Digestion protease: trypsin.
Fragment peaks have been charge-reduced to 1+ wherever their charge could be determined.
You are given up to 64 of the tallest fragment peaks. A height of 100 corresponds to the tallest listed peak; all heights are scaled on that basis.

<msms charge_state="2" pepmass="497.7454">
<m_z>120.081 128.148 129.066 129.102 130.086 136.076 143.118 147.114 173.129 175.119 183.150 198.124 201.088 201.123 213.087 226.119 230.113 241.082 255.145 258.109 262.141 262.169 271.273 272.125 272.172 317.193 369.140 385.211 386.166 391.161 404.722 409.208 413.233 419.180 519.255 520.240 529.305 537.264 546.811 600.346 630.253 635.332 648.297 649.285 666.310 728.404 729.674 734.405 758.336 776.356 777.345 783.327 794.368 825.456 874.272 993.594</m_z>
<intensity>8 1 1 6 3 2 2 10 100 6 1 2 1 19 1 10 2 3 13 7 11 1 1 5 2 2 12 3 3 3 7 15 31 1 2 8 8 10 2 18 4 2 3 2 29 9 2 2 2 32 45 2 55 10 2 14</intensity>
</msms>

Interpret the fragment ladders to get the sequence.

Converting the precursor at m/z 497.7454 (2+) to neutral mass gives 993.476 Da.

y series | from C-terminus | start H2O + H+ (19.018):
y1 147.114: +128.096 = K
y2 262.141: +115.027 = D
y3 409.208: +147.067 = F
y4 537.264: +128.056 = Q
y5 666.310: +129.046 = E
y6 794.368: +128.058 = Q
Final y -> MH+: 200.12 = perhaps L/I + S, or T + V (order unknown)

From these steps alone: [200.12 Da]QEQFDK.

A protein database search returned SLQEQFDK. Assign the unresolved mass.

SL weighs 200.116, for the gap of 200.12.
Calculated mass 993.477 Da; observed 993.476 Da.

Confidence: very high
Explained peaks: y1 at 147.11; y2 at 262.14; y3 at 409.21; y4 at 537.26; y5 at 666.31; y6 at 794.37; b2 at 201.12; y1-H2O at 129.10; y1-NH3 at 130.09; y4-H2O at 519.26; y4-NH3 at 520.24; y5-H2O at 648.30; y5-NH3 at 649.29; y6-H2O at 776.36; y6-NH3 at 777.35; a2 at 173.13; int. QE-CO at 230.11; int. QE at 258.11; int. QEQ at 386.17; int. QFD at 391.16; F immonium at 120.08